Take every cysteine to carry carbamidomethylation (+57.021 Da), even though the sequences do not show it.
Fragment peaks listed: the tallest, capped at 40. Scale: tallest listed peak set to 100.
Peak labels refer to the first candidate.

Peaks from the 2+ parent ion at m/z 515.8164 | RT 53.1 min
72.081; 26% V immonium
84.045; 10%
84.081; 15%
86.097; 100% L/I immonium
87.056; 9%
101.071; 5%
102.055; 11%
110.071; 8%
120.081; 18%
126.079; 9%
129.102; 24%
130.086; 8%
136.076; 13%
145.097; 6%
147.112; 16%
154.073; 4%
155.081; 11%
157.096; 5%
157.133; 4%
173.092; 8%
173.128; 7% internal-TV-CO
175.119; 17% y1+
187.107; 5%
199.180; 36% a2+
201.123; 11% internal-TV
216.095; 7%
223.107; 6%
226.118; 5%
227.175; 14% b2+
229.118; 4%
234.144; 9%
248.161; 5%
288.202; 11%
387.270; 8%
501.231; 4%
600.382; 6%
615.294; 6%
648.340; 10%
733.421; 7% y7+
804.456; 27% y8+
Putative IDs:
1) LIASTTVLGR (0.90)
Modified residues: none
Formula: C45H83N13O14
Error: +0.0 ppm
Explained intensity: 48%
Bond coverage: 3 of 9
Neutral mass: 1029.618 Da

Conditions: Proteolytic enzyme: trypsin. Spectra were acquired by HCD fragmentation; the instrument was Q Exactive HF-X.